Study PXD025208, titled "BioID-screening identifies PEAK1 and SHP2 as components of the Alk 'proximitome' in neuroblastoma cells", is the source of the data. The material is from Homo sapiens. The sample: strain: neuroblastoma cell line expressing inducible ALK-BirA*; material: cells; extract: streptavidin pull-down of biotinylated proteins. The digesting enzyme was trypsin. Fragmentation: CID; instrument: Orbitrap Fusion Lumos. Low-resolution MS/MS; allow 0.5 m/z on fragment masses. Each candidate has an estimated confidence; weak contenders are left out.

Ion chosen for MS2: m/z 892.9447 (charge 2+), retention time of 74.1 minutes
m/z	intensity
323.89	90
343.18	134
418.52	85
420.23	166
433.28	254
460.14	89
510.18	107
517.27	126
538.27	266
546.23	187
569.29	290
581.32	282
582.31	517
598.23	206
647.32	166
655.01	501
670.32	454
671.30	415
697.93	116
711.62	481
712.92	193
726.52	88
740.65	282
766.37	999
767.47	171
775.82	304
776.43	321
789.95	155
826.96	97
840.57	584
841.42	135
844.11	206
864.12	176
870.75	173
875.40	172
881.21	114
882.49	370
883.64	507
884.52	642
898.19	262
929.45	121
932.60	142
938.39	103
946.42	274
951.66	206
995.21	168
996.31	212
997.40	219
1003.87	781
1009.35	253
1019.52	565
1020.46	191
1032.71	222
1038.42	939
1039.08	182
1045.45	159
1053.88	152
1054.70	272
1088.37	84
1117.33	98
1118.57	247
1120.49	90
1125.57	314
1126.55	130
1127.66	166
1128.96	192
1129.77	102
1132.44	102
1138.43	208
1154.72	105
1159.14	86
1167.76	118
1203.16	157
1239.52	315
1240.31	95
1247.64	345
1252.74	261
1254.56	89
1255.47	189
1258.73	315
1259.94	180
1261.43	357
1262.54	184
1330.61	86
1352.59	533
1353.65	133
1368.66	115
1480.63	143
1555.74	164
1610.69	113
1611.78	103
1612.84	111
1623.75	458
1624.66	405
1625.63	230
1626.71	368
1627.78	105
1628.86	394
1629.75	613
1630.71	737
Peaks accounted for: 538.27 = y4 | 766.37 = y6 | 1009.35 = y8 | 1138.43 = y9 | 1239.52 = y10 | 1352.59 = y11 | 433.28 = b1 | 546.23 = b2 | 647.32 = b3 | 776.43 = b4 | 1019.52 = b6 | 1118.57 = b7 | 1247.64 = b8 | 1610.69 = b11 | 1120.49 = y9-18 | 1330.61 = b9-18 | 883.64 = prec-18^2 | 767.47 = y6 isotope | 1020.46 = b6 isotope | 1353.65 = y11 isotope | 1611.78 = b11 isotope
Candidate peptides: {"[TMTpro]-QLTEQDVETIC[Methylthio]R": "99%"}
Modifications: a TMTpro tag on the N-terminus and methylthio (MMTS) blocking on C11; Formula: C67[13C]7H126N18[15N]2O26S2; Precursor mass error: -1.2 ppm; Share of listed intensity explained: 24%; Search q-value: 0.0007; Protein's organism: Homo sapiens; Residues the ladder does not order: Q5-D6, T9-C11